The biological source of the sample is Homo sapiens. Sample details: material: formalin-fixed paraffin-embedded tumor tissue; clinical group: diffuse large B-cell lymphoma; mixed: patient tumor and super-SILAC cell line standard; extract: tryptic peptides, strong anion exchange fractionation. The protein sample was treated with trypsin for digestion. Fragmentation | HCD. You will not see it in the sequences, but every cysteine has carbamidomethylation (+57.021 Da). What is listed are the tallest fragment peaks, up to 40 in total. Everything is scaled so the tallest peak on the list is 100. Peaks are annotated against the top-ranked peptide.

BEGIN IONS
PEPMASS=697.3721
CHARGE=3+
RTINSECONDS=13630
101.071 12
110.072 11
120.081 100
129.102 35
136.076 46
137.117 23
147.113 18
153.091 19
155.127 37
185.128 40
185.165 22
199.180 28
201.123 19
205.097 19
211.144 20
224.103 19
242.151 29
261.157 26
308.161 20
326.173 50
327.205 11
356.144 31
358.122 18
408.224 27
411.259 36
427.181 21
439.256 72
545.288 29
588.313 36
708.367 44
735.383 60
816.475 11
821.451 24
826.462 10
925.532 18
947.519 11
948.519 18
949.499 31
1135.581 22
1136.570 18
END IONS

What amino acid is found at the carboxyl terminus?
Residue: lysine (K).

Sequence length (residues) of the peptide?
Residues: 19.

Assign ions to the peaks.
y1 +K (147.113); y2 +N (261.157); y3 +F (408.224); y6 +NSV (708.367); y7 +I (821.451); y10 +DAQ (1135.581); b3 +[Gln->pyro-Glu]-QTL (326.173); b4 +L (439.256); y1-H2O (129.102); b3-H2O (308.161); a4 (411.259); int(GAL) (242.151); Imm-Q (101.071); Imm-F (120.081)

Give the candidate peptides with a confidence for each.
[Gln->pyro-Glu]-QTLLFGALQDAQINSVFNK
P(correct): 0.99